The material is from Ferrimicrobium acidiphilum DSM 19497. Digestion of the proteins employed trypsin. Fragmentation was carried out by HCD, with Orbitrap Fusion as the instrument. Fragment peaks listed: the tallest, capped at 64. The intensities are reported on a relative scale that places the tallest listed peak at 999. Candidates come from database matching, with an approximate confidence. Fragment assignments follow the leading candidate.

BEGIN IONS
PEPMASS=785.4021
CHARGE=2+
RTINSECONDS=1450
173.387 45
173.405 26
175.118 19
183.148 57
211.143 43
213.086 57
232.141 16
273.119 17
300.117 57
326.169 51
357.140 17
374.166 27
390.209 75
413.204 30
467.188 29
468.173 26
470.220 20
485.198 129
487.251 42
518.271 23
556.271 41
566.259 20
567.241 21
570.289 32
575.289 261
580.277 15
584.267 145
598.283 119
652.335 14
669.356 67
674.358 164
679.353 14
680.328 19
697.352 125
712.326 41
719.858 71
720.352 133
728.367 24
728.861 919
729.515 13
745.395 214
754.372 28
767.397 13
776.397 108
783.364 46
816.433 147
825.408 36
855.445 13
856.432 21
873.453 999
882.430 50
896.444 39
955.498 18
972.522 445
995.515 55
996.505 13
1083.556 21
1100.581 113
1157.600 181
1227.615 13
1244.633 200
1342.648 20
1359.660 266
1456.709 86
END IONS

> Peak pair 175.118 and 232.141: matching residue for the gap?
The gap equals 57.023 and corresponds to glycine (G), which has a residue mass of 57.021.

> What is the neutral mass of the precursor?
The expression (m/z − 1.00728) × 2 evaluates to 1568.790 Da.

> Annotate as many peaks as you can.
[(175.118, "y(1) +R"), (232.141, "y(2) +G"), (390.209, "y(4) +GT"), (518.271, "y(5) +Q"), (575.289, "y(6) +G"), (674.358, "y(7) +V"), (745.395, "y(8) +A"), (816.433, "y(9) +A"), (873.453, "y(10) +G"), (972.522, "y(11) +V"), (1100.581, "y(12) +Q"), (1157.600, "y(13) +G"), (1244.633, "y(14) +S"), (1359.660, "y(15) +N[+0.9840]"), (680.328, "y(15)^2"), (1456.709, "y(16) +P"), (728.861, "y(16)^2"), (211.143, "b(2) +IP"), (326.169, "b(3) +N[+0.9840]"), (413.204, "b(4) +S"), (470.220, "b(5) +G"), (598.283, "b(6) +Q"), (697.352, "b(7) +V"), (754.372, "b(8) +G"), (825.408, "b(9) +A"), (896.444, "b(10) +A"), (995.515, "b(11) +V"), (728.367, "y(8)-NH3"), (855.445, "y(10)-H2O"), (856.432, "y(10)-NH3"), (955.498, "y(11)-NH3"), (1083.556, "y(12)-NH3"), (1227.615, "y(14)-NH3"), (719.858, "y(16)-H2O^2"), (720.352, "y(16)-NH3^2"), (580.277, "b(6)-H2O"), (183.148, "a(2)"), (570.289, "a(6)"), (669.356, "a(7)"), (776.397, "p-H2O^2"), (213.086, "int PN[+0.9840]"), (273.119, "int SGQ"), (300.117, "int PN[+0.9840]S"), (357.140, "int PN[+0.9840]SG"), (485.198, "int PN[+0.9840]SGQ"), (584.267, "int PN[+0.9840]SGQV")]

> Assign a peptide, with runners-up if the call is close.
#1 IPN[+0.9840]SGQVGAAVGQGTGR (0.99)